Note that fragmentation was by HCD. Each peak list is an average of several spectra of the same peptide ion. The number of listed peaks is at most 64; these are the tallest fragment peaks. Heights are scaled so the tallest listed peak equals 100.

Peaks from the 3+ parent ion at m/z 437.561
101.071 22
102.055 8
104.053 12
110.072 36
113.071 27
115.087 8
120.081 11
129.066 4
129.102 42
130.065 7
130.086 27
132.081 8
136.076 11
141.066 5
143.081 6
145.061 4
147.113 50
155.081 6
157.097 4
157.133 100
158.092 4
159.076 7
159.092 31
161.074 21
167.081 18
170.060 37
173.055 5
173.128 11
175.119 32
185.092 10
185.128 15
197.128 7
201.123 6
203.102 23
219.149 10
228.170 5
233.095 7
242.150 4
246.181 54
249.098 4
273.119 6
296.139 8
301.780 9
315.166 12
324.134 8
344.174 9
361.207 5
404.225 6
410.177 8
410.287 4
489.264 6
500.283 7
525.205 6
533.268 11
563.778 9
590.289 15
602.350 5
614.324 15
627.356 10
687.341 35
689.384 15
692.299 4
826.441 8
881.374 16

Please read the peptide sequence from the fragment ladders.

The 3+ precursor at m/z 437.561 corresponds to a neutral mass of 1309.661 Da.

y series from the C-terminal end, starting value H2O + H+ (19.018):
y1 147.113: +128.095 = K
y2 246.181: +99.068 = V
y3 361.207: +115.026 = D
y4 489.264: +128.057 = Q
y5 602.350: +113.086 = L/I
y6 689.384: +87.034 = S
y7 826.441: +137.057 = H
Final y -> MH+: 484.23 = an unread stretch

b ladder, read from the N-terminal end, beginning with a proton (1.007):
b2 185.128: +184.121 = possibly A + L/I (order not shown)
b3 242.150: +57.022 = G

Joining the ladders at b 242.150 and y 826.441: 243.08 = possibly D + Q, or E + N, or G + W (order not shown)

That gives [184.121]G[243.08]HSLQDVK; these steps do not settle the rest. Any L could be I.

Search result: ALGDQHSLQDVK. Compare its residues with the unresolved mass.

184.121: AL, 184.121 by calculation
243.08: DQ, 243.086 by calculation
Its calculated mass is 1309.663 Da, and the precursor gives 1309.661.

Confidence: 99%
Peak assignments:
ion	m/z
immonium Q	101.071
immonium H	110.072
y(1)-H2O+	129.102
y(1)-NH3+	130.086
y(1)+	147.113
a(2)+	157.133
b(2)+	185.128
y(2)-H2O+	228.170
b(3)+	242.150
y(2)+	246.181
y(3)+	361.207
y(4)+	489.264
y(10)++	563.778
y(5)+	602.350
y(6)+	689.384
b(7)-NH3+	692.299
y(7)+	826.441